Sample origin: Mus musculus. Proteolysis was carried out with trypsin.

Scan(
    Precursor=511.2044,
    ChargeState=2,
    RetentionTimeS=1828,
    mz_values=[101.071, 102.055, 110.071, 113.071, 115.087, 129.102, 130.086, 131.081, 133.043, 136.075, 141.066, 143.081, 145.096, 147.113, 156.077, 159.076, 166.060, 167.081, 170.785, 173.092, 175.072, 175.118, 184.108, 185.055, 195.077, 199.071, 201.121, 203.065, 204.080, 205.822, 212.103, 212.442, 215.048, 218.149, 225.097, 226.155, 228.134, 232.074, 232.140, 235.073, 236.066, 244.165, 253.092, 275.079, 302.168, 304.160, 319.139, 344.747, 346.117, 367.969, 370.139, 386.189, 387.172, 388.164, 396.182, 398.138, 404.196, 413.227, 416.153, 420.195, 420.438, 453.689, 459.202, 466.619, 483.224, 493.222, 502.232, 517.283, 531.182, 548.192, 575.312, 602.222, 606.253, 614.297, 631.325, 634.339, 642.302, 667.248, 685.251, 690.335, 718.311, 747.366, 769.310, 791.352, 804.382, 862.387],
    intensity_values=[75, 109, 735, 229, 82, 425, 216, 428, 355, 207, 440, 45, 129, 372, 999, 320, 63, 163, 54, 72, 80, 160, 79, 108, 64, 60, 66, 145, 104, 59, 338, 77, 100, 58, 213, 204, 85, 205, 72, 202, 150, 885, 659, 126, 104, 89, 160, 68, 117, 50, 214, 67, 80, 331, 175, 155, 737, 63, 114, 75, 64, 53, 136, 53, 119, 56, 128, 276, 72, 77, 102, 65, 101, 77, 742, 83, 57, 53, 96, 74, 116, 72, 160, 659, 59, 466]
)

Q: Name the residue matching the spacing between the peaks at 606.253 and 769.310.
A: Peak-to-peak difference 163.057; matches tyrosine (Y), residue mass 163.063.

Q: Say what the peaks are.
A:
| m/z | ion |
|---|---|
| 110.07 | immonium H |
| 136.08 | immonium Y |
| 156.08 | y1+ |
| 225.10 | a2+ |
| 253.09 | b2+ |
| 319.14 | y2+ |
| 388.16 | a3+ |
| 398.14 | b3-H2O+ |
| 416.15 | b3+ |
| 453.69 | y7++ |
| 531.18 | b4+ |
| 602.22 | b5+ |
| 606.25 | y5+ |
| 685.25 | b6-H2O+ |
| 769.31 | y6+ |

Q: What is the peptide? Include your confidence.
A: DHYDATYH, almost certain

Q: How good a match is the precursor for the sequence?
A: The mass error is +0.5 ppm, as the calculated m/z is 511.2041.

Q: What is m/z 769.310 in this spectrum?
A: For m/z 769.310, the assignment is y6+: the last 6 residues (YDATYH), charge 1+.

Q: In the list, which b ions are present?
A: b2, b3, b4 and b5.